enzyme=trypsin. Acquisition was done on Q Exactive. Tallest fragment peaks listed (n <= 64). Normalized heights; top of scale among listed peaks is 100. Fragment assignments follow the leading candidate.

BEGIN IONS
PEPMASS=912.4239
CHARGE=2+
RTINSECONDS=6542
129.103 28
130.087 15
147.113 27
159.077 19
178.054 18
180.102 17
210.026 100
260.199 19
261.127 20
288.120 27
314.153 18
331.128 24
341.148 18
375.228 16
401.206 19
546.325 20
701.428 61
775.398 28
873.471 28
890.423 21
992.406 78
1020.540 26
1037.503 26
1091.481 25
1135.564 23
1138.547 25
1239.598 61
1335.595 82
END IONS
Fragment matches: 147.113 = y1; 260.199 = y2; 375.228 = y3; 701.428 = y7; 873.471 = y9; 1020.540 = y10; 1135.564 = y11; 159.077 = b2; 288.120 = b3; 401.206 = b4; 129.103 = y1-H2O; 130.087 = y1-NH3
What it could be:
  TGELC[+57.0215]QDFGN[+0.9840]GGIVDLK (confidence 0.98)
Chemical formula: C77H122N20O29S; Bond coverage: 10 of 16; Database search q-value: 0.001; Neutral mass: 1822.833 Da; Order not fixed by the main ion series: T1-G2, C5-Q6, G9-N10, G11-V14